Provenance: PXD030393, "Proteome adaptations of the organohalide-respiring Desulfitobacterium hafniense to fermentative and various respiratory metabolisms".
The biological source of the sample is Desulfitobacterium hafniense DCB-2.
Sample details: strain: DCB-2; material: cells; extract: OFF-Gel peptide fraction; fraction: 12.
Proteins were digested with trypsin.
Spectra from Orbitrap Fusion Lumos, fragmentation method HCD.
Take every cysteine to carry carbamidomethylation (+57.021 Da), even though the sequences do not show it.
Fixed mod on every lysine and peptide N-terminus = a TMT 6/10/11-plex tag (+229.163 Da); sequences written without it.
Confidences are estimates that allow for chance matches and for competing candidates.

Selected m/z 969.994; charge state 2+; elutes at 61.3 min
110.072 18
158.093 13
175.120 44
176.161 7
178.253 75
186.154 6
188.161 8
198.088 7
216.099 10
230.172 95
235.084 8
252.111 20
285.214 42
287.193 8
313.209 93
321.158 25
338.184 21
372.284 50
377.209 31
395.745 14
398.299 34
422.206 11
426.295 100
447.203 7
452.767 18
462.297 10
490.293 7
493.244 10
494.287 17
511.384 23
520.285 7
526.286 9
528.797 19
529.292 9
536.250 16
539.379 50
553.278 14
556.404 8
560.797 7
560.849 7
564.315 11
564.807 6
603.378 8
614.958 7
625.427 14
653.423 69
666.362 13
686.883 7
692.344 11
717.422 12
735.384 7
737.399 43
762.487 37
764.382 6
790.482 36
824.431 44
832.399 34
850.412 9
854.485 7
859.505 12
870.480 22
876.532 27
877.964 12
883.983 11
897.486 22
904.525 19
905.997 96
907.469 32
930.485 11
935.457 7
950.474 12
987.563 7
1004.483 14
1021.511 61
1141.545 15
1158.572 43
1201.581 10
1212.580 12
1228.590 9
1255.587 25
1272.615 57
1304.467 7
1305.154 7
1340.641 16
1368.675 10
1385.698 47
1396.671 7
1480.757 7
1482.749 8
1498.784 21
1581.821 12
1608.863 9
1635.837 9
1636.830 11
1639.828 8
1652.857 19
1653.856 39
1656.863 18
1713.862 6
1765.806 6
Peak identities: 175.12 is y1, 338.18 is y2, 553.28 is y4, 666.36 is y5, 737.40 is y6, 824.43 is y7, 377.21 is b1, 490.29 is b2, 603.38 is b3, 717.42 is b4, 854.49 is b5, 158.09 is y1-NH3, 321.16 is y2-NH3, 422.21 is y3-NH3, 536.25 is y4-NH3, 907.47 is y8-CH4SO, 1021.51 is y9-CH4SO, 1158.57 is y10-CH4SO, 1272.62 is y11-CH4SO, 1385.70 is y12-CH4SO, 1498.78 is y13-CH4SO, 426.30 is b2-CH4SO, 539.38 is b3-CH4SO, 653.42 is b4-CH4SO, 790.48 is b5-CH4SO, 904.53 is b6-CH4SO, 1482.75 is b11-H2O, 462.30 is a2, 110.07 is imm. H, 230.17 is cleaved tag
Possible identities:
* M(+15.99)IINHNM(+15.99)SAINTYR 0.99
Modified residues: oxidation on M1 and oxidation on M7
Elemental formula: C79[13C]4H136N23[15N]O25S2
Monoisotopic mass: 1937.9654 Da
Matched intensity: 45%
Cleavages seen: 11 of 13
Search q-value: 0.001
Protein match: Flagellin (Dhaf_4189, B8FTV4)
Protein positions: 1-14
Precursor neutral mass: 1937.973 Da
Residues the ladder does not order: N6-M7, N11-T12